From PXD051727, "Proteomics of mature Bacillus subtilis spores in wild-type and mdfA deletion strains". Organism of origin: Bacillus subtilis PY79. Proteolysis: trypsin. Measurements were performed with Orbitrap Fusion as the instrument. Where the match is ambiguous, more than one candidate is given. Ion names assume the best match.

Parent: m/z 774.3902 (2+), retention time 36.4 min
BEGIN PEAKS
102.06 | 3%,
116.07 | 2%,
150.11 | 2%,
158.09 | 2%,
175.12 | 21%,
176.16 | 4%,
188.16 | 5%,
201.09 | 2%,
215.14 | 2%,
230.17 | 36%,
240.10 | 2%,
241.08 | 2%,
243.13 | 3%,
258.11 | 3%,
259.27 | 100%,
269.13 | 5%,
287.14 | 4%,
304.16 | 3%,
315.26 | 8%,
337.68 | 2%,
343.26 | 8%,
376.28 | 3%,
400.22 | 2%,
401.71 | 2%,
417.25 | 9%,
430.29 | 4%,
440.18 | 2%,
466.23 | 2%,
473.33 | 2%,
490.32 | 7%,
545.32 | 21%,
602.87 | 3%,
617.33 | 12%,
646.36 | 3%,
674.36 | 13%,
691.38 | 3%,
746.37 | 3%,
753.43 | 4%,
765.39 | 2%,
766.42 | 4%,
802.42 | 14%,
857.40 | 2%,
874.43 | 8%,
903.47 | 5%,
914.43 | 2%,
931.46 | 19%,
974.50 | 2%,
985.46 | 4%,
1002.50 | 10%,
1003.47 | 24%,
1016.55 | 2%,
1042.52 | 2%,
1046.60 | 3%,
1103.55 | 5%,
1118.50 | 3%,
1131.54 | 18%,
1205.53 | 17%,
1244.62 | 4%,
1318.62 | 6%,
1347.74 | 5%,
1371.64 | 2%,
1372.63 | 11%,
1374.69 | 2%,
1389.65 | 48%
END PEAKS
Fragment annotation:
- 175.12: y1
- 304.16: y2
- 417.25: y3
- 617.33: y5
- 746.37: y6
- 874.43: y7
- 1003.47: y8
- 1118.50: y9
- 1205.53: y10
- 343.26: b1
- 430.29: b2
- 545.32: b3
- 674.36: b4
- 802.42: b5
- 931.46: b6
- 1002.50: b7
- 1131.54: b8
- 1244.62: b9
- 158.09: y1-NH3
- 287.14: y2-NH3
- 400.22: y3-NH3
- 857.40: y7-NH3
- 914.43: b6-NH3
- 985.46: b7-NH3
- 315.26: a1
- 646.36: a4
- 903.47: a6
- 974.50: a7
- 1103.55: a8
- 765.39: precursor-H2O++
- 201.09: internal EA
- 215.14: internal EI-CO
- 240.10: internal EQ-H2O
- 243.13: internal EI
- 258.11: internal EQ
- 102.06: imm E
- 230.17: tag ion
Best match: [TMT6plex]-LSDEQEAEIER - 99%
Modifications: a TMT 6/10/11-plex tag on the N-terminus
Elemental formula: C61[13C]4H107N16[15N]O26
Theoretical neutral mass: 1546.7678 Da
Explained intensity: 57%
Bonds covered: 10 of 10
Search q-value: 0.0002
Source protein: Phosphoglucosamine mutase (glmM, O34824)
Neutral mass: 1546.766 Da
Order taken from the database: none